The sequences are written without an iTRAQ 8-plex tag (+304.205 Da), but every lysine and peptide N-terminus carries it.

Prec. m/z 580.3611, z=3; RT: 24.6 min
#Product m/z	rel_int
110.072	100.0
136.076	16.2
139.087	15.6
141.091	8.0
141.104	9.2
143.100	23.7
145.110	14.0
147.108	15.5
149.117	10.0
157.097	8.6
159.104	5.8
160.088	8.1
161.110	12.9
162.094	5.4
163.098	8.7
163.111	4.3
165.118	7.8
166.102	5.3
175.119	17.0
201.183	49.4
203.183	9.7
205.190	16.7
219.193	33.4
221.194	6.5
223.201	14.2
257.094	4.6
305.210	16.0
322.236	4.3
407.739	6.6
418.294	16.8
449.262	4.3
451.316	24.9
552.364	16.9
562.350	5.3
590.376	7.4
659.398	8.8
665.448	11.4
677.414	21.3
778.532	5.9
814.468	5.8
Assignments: 451.316 y1, 552.364 y2, 665.448 y3, 778.532 y4, 418.294 b1, 590.376 b3, 677.414 b4, 814.468 b5, 407.739 b5++, 659.398 b4-H2O, 110.072 imm(H), 305.210 tag ion
Peptide call: LTASHFLLTK (secure, 99%)
Error: +0.7 ppm
Species: Acanthochromis polyacanthus
Measured neutral mass: 1738.061 Da

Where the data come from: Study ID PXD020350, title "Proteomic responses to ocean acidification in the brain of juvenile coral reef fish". The sample was sourced from Acanthochromis polyacanthus. Digested with trypsin. What were the spectra measured on? Q Exactive HF.